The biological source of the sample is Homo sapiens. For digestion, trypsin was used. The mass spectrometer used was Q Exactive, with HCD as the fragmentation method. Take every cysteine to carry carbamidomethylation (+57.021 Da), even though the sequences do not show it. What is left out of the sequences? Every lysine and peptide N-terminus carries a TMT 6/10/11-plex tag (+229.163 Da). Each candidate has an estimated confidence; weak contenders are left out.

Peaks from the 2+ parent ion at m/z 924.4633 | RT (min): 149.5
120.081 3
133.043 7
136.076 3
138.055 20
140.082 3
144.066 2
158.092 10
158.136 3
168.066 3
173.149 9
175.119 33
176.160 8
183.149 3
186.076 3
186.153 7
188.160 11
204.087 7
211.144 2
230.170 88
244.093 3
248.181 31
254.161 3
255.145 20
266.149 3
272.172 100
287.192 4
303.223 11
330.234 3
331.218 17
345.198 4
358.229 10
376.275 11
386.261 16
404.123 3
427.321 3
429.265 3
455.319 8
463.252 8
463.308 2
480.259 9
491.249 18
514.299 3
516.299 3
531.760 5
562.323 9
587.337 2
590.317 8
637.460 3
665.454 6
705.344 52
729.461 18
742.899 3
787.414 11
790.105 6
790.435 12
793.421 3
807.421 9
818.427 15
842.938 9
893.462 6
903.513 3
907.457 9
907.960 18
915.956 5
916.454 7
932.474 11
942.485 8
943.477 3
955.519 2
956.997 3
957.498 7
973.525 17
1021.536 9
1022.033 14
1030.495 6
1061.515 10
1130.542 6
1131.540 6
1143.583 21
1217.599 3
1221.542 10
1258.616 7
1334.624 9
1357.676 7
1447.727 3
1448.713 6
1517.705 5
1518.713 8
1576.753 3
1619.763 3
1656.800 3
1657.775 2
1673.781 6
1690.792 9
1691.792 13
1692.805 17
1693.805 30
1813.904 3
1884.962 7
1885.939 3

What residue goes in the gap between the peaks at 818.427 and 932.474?
Spacing 114.047 -> asparagine (N), residue mass 114.043.

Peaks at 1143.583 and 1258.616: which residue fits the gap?
For a gap of 115.033, the match is aspartate (D), with residue mass 115.027.

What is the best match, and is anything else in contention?
TCVDINECLLEPR (prob. 99%)

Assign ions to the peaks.
175.119: y1 +R, 272.172: y2 +P, 514.299: y4 +LE, 787.414: y6 +CL, 916.454: y7 +E, 1030.495: y8 +N, 1143.583: y9 +I, 1258.616: y10 +D, 1357.676: y11 +V, 1517.705: y12 +C, 331.218: b1 +T, 491.249: b2 +C, 590.317: b3 +V, 705.344: b4 +D, 818.427: b5 +I, 932.474: b6 +N, 1061.515: b7 +E, 1221.542: b8 +C, 1334.624: b9 +L, 1576.753: b11 +LE, 158.092: y1-NH3, 254.161: y2-H2O, 255.145: y2-NH3, 303.223: a1, 463.252: a2, 562.323: a3, 790.435: a5, 915.956: p-NH3 2+, 244.093: internal-NE, 404.123: internal-NEC, 133.043: immonium C(cam), 230.170: intact tag, 1518.713: y12 M+1

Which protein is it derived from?
Fibrillin-1 (FBN1, P35555), residues 1970 to 1982.

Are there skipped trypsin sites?
None.